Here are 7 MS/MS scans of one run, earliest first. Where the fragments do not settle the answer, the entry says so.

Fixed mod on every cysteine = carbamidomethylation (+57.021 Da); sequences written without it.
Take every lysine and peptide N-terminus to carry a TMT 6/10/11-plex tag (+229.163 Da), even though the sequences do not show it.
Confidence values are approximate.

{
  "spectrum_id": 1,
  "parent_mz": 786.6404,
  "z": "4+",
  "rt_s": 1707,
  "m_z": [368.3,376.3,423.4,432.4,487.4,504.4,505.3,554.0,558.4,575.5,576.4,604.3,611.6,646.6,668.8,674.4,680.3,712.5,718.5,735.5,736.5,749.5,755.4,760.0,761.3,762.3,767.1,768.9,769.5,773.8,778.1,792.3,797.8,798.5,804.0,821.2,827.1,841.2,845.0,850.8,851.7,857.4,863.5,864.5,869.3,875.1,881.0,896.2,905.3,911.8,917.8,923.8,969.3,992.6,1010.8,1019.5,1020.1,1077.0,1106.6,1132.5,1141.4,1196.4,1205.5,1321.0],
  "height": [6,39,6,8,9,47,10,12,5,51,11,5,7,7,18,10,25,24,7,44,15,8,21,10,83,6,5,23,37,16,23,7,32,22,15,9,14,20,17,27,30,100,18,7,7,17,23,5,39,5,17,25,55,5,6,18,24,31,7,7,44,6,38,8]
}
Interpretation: DTTSDKDDSLGSQQTNEQCAQK, probability 99%
Modifications: only the fixed ones | Calculated monoisotopic mass: 3142.5293 Da | Bond coverage: 14 of 21 | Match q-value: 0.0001
Peak identities: y4^2 at 368.3, y1 at 376.3, y5^2 at 432.4, y2-17 at 487.4, y2 at 504.4, y2+i at 505.3, b6^2 or y7^2 at 554.0, y3-17 at 558.4, y3 at 575.5, y3+i at 576.4, y8^2 at 604.3, b7^2 at 611.6, b8^2 or y9^2 at 668.8, b9^2 at 712.5, y4-17 at 718.5, y4 at 735.5, y4+i at 736.5, b5 at 749.5, y11-18^2 at 767.1, b10^2 at 768.9, b11^2 at 797.8, b12^2 at 841.2, y5 at 863.5, y5+i at 864.5, b13^2 at 905.3, b14^2 at 969.3, y6 at 992.6, y16^2 or b15^2 at 1019.5, b16^2 at 1077.0, b17^2 at 1141.4, b18^2 at 1205.5, b20^2 at 1321.0

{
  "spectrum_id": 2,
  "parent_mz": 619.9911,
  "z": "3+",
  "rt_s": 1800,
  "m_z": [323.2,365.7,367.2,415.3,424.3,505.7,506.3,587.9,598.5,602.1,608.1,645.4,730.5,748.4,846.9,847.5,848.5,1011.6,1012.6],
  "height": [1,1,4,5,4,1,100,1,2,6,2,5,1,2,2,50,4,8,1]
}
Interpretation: SSENTVPPGDPGDK, probability 60% / another sequence or form, probability 40%
Peak identities: b6^2 at 424.3, y8^2 at 506.3, y4 at 645.4, b5 at 748.4, b6 at 847.5, b6+i at 848.5, y8 at 1011.6, y8+i at 1012.6

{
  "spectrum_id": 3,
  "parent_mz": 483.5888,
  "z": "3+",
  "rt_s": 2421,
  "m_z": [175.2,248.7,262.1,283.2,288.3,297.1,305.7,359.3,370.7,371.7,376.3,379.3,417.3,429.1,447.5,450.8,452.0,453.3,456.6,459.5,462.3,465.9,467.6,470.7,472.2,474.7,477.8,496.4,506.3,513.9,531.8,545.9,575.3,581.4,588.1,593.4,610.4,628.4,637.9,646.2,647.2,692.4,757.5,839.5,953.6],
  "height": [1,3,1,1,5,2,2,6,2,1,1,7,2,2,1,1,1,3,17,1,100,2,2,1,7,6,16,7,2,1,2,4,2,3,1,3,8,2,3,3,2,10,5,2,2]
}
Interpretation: M[+15.9949]ESVFNHAIR, probability 99%
Modifications: oxidation on M1 | Calculated monoisotopic mass: 1447.7445 Da | Bond coverage: 8 of 9 | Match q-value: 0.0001
Peak identities: y4^2 at 248.7, y2 at 288.3, y3 at 359.3, y6^2 at 379.3, y4 at 496.4, b2 at 506.3, b7^2 at 545.9, b3-18 at 575.3, b8^2 at 581.4, b3 at 593.4, y5 at 610.4, b9^2 at 637.9, b4 at 692.4, y6 at 757.5, b5 at 839.5, b6 at 953.6

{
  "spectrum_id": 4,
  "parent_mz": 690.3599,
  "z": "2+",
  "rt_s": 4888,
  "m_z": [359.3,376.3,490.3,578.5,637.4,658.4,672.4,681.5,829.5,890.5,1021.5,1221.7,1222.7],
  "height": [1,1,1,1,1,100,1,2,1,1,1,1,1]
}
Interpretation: EMFGYM[+15.9949]K, probability 90%
Modifications: oxidation on M6 | Calculated monoisotopic mass: 1378.7031 Da | Bond coverage: 3 of 6 | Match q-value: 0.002
Peak identities: y1 at 376.3, b2 at 490.3, b3 at 637.4

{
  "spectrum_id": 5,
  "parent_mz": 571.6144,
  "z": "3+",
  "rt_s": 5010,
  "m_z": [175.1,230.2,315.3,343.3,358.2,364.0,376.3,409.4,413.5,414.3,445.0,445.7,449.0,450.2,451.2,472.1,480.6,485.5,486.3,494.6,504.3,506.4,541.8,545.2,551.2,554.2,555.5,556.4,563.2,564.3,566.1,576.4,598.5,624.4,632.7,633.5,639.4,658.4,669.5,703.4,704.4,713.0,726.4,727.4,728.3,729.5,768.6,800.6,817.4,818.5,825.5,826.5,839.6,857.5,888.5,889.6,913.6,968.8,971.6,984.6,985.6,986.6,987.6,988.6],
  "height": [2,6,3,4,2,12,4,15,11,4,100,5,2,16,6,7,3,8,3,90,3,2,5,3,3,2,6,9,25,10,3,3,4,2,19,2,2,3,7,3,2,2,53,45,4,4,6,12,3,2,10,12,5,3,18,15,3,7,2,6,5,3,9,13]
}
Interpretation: CLAENAVYLCDR, probability 99%
Modifications: only the fixed ones | Calculated monoisotopic mass: 1711.8225 Da | Bond coverage: 7 of 11 | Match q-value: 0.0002
Peak identities: y1 at 175.1, y5^2 at 364.0, b5^2 at 409.4, y6^2 at 413.5, b6^2 at 445.0, y3 at 450.2, y3+i at 451.2, b7-18^2 at 485.5, b7^2 at 494.6, b3-18 at 556.4, y4 at 563.2, y4+i at 564.3, b9^2 at 632.7, b4 at 703.4, y5 at 726.4, b5 at 817.4, y6 at 825.5, b6 at 888.5, b7 at 987.6

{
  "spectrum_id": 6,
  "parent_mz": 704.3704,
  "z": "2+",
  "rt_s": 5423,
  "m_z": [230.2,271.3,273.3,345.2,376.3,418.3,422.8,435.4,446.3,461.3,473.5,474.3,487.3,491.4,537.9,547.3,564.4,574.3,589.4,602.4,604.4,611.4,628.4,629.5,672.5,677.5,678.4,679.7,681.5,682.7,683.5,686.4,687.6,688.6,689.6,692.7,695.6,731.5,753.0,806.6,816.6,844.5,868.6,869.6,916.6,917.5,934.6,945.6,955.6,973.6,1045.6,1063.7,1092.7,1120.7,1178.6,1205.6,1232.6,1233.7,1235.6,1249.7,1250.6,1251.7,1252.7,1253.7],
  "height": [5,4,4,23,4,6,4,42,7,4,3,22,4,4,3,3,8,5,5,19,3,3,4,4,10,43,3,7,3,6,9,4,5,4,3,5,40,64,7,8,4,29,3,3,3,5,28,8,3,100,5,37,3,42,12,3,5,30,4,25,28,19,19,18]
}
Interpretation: DEQEIEFLR, probability 99%
Modifications: only the fixed ones | Calculated monoisotopic mass: 1406.7244 Da | Bond coverage: 8 of 8 | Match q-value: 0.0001
Peak identities: y2-17 at 271.3, b1 at 345.2, y3-17 at 418.3, y3 at 435.4, a2 at 446.3, b2 at 474.3, y4-17 at 547.3, y4 at 564.4, a3 at 574.3, b3 at 602.4, y5 at 677.5, y5+i at 678.4, parent-18^2 at 695.6, b4 at 731.5, y6 at 806.6, a5 at 816.6, b5 at 844.5, y7-18 at 916.6, y7-17 at 917.5, y7 at 934.6, a6 at 945.6, b6-18 at 955.6, b6 at 973.6, y8-18 at 1045.6, y8 at 1063.7, a7 at 1092.7, b7 at 1120.7, b8 at 1233.7

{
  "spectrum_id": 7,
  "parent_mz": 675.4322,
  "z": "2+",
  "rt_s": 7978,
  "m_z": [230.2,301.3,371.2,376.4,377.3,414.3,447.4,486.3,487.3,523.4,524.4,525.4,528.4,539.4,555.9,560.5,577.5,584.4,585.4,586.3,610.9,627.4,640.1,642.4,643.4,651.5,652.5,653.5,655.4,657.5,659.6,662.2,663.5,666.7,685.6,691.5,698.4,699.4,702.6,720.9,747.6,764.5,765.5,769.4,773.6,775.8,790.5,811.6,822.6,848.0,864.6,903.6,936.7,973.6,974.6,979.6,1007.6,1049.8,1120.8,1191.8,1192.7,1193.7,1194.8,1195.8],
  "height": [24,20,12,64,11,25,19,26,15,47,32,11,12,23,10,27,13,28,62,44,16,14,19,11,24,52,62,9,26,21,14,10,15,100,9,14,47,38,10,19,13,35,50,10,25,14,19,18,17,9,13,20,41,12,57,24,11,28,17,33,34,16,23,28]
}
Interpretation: ALNGLLYK, probability 99%
Modifications: only the fixed ones | Calculated monoisotopic mass: 1348.8484 Da | Bond coverage: 7 of 7 | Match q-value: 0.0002
Peak identities: b1 at 301.3, y1 at 376.4, y1+i at 377.3, b2 at 414.3, b3 at 528.4, y2 at 539.4, b4 at 585.4, y3 at 652.5, y3+i at 653.5, parent-18^2 at 666.7, b5 at 698.4, y4 at 765.5, b6 at 811.6, y5 at 822.6, y6 at 936.7, b7 at 974.6, y7 at 1049.8

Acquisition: Organism(s): Homo sapiens. The sample: run type: fraction series; strain: Jurkat; material: cells; health: T-cell acute lymphoblastic leukemia cell line; time: 4 hours; tmt channels: vehicle (DMSO) x3, ALV1 1 µM, ALV2 1 µM; fraction: 14. Digestion was done with trypsin. MS/MS on Orbitrap Fusion Lumos, fragmentation by CID. Low-resolution MS/MS; allow 0.5 m/z on fragment masses.